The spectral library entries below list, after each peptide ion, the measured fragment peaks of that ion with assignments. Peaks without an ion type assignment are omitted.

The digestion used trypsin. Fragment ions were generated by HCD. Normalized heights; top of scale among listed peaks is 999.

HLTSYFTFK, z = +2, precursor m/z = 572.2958
86.096	278	imm(L/I)
110.070	509	imm(H)
120.080	319	imm(F)
129.102	349	y1-H2O
147.111	481	y1
223.154	668	a2
251.149	839	b2
294.179	308	y2
563.294	436	precursor-H2O(2+)
792.377	190	y6
832.410	238	b7-H2O
893.446	999	y7
1006.524	428	y8
Confidence: 0.98

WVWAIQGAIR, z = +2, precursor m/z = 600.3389
86.096	236	imm(L/I)
159.091	240	imm(W)
175.118	230	y1
185.129	62	int AI
258.158	615	a2
286.154	169	b2
449.255	109	y8-NH3(2+)
544.325	127	y5
657.405	271	y6
728.440	372	y7
914.520	999	y8
Confidence: 0.99

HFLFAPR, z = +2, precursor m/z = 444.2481
86.095	113	imm(L/I)
110.070	908	imm(H)
120.080	118	imm(F)
175.118	84	y1
233.164	52	int FL-CO
255.145	333	y2-NH3
257.139	666	a2
261.159	85	int FL
272.171	92	y2
285.134	516	b2
326.183	101	y3-NH3
343.209	65	y3
380.208	189	b3-H2O
398.217	37	b3
408.228	43	int FLF
435.244	49	precursor-H2O(2+)
490.277	341	y4
545.293	24	b4
603.362	999	y5
616.322	23	b5
750.429	919	y6
Confidence: 0.99

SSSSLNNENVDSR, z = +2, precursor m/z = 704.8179
262.150	387	y2
377.176	282	y3
590.286	327	y5
719.337	169	y6
833.367	313	y7
947.413	999	y8
1060.488	182	y9
1234.552	150	y11
Confidence: 0.99